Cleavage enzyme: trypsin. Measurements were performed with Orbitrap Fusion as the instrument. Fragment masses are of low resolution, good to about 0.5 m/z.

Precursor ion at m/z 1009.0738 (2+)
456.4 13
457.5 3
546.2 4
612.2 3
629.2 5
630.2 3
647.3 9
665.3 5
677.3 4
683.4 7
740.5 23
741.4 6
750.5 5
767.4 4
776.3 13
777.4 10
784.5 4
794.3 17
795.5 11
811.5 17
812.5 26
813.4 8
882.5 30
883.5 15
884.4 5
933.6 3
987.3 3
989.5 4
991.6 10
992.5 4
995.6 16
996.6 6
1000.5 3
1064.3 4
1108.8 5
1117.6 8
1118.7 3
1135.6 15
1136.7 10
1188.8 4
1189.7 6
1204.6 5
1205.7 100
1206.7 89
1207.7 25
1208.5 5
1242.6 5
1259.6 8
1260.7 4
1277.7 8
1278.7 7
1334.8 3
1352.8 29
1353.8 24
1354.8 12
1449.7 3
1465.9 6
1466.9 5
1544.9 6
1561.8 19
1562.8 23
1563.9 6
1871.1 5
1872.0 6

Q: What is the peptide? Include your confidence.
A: TSFSELFPLLAAGNLPLVK (very high, 99%)

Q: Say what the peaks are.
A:
y4 456.4
y6 683.4
y7 740.5
y8 811.5
y9 882.5
y10 995.6
y11 1108.8
y12 1205.7
y13 1352.8
y14 1465.9
b6 665.3
b7 812.5
b10 1135.6
b12 1277.7
b15 1561.8
b18 1871.1
b6-18 647.3
b7-18 794.3
b10-18 1117.6
b12-18 1259.6
b15-17 1544.9
a7 784.5
y4 13C 457.5
y7 13C 741.4
b7-18 13C 795.5
b7 13C 813.4
y9 13C 883.5
y10 13C 996.6
b10-18 13C 1118.7
b10 13C 1136.7
b12 13C 1278.7
y13 13C 1353.8
y14 13C 1466.9
b15 13C 1562.8
b18 13C 1872.0

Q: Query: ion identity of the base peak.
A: The peak at m/z 1205.7 is assigned to y12, which represents the last 12 residues (PLLAAGNLPLVK), charge 1+.

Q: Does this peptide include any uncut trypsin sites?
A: The peptide contains none.